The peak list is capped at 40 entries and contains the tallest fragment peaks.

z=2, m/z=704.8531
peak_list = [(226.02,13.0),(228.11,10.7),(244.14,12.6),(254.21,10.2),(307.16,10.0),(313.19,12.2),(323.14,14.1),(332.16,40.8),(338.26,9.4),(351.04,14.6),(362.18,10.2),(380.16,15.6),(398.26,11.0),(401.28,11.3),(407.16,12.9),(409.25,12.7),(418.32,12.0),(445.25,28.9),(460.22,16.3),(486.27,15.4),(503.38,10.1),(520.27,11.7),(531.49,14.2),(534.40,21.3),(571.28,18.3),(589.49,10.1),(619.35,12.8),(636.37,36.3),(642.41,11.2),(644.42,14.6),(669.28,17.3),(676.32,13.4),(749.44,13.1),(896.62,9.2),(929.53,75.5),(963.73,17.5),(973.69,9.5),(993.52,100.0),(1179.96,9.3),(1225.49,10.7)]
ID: GDDKPM(+15.99)IAVQYR
Confidence: 99%
Other contenders: none close
PTMs: oxidation on M6
Elemental formula: C60H97N17O20S
Monoisotopic mass: 1407.6816 Da
Precursor error: +7.1 ppm
Share of listed intensity explained: 26%
Precursor neutral mass: 1407.692 Da
Residues whose order the peaks leave open: D2-K4, A8-Q10, Y11-R12
Fragment assignments: 338.26 -> y2; 398.26 -> b4-H2O; 636.37 -> y5; 676.32 -> y11++; 749.44 -> y6; 896.62 -> y7; 993.52 -> y8

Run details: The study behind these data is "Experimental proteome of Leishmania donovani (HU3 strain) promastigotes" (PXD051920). Source species: Leishmania donovani. Deep proteome profiling of Leishmania donovani HU3 promastigotes used for proteogenomic re-annotation of the genome, including new protein-coding genes, N-terminal extensions and post-translational modifications. A single cultured sample was digested by different procedures (S-Trap or in-gel, trypsin or chymotrypsin) and analysed by LC-MS/MS; there are no experimental groups. Sample conditions: strain: HU3; material: promastigote cells; time: mid-logarithmic growth phase; medium: RPMI with 10% fetal bovine serum and hemin. Digested with trypsin. Acquisition was done on LTQ Orbitrap Velos. Expect fragment mass errors of up to 0.5 m/z.